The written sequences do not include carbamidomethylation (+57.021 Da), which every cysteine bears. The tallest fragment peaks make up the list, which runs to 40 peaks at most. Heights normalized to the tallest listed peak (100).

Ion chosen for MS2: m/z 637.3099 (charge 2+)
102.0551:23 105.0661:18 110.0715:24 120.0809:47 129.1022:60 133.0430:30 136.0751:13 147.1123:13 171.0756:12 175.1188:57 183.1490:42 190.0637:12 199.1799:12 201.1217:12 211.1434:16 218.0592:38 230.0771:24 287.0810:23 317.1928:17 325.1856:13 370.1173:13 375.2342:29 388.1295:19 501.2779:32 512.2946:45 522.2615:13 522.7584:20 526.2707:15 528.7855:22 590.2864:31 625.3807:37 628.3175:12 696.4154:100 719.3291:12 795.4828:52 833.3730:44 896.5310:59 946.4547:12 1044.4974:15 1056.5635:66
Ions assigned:
- y(1), 175.1188
- y(3), 375.2342
- y(4), 512.2946
- y(5), 625.3807
- y(6), 696.4154
- y(7), 795.4828
- y(8), 896.5310
- y(9), 1056.5635
- y(9)(2+), 528.7855
- b(2), 218.0592
- a(2), 190.0637
- int(TV), 201.1217
- immonium H, 110.0715
- immonium C(cam), 133.0430
Proposed sequence: GCCTVALHSIR, firm, 99%
Elemental formula: C51H88N18O16S2
Error: -1.1 ppm
Intensity explained: 51%
Bond coverage: 8 of 10
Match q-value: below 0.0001
Protein's organism: Mus musculus
Observed mass: 1272.605 Da
Order not shown by the fragments: G1-C2, S9-I10
Probably co-isolated: DNPLNEGTDAAR [z=2] - b(2) 230.0771, y(3) 317.1928, y(6) 590.2864, y(7) 719.3291, y(8) 833.3730, y(9) 946.4547

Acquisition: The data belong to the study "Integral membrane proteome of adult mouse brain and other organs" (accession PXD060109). organism=Mus musculus. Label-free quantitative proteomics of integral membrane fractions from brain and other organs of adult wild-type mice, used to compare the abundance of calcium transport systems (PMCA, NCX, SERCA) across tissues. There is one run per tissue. The sample: genotype: wild type; material: forebrain; extract: integral membrane fraction (carbonate-extracted); time: adult. Protease used: trypsin.